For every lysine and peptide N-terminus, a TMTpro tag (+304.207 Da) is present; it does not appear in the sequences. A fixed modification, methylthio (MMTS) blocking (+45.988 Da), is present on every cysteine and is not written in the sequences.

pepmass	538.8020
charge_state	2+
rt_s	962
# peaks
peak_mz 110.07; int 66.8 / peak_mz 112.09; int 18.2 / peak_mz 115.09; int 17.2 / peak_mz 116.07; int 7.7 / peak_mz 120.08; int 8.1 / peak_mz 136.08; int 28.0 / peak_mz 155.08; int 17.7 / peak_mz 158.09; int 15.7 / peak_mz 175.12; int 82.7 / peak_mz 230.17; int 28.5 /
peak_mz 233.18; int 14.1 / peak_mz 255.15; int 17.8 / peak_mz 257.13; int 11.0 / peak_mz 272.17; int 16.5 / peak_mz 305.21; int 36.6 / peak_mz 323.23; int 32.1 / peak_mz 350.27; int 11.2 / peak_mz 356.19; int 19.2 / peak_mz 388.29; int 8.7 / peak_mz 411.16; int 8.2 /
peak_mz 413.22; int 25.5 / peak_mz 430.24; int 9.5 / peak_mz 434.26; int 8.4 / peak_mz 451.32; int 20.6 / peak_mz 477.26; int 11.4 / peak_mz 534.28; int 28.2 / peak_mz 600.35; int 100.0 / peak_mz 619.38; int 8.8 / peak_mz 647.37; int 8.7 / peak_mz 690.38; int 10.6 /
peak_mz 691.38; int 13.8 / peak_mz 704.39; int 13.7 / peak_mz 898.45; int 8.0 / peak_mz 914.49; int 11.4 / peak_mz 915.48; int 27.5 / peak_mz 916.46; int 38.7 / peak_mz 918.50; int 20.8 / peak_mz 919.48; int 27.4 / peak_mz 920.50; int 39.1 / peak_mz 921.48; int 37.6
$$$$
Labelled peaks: 175.12: y(1); 430.24: y(4); 600.35: y(6); 477.26: b(2); 534.28: b(3); 647.37: b(4); 704.39: b(5); 158.09: y(1)-NH3; 356.19: y(3)-NH3; 413.22: y(4)-NH3; 619.38: a(4); 112.09: immonium R-NH3; 305.21: intact tag
Ranking: {"GDGIGPTR": "strong, 95%"}
Formula: C39[13C]7H78N12[15N]2O15
Error: -4.8 ppm
Share of listed intensity explained: 40%
Bond coverage: 5 of 7
Protein match: Protein PRRC2A (PRRC2A, P48634)
Protein positions: 620-627
Taxon: Homo sapiens

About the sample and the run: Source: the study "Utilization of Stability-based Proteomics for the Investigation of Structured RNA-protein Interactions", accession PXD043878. Origin (species): Homo sapiens. Experimental condition: strain: LNCaP; material: nuclear lysate. Proteins were digested with trypsin. Instrument and fragmentation method: Orbitrap Exploris 480, HCD.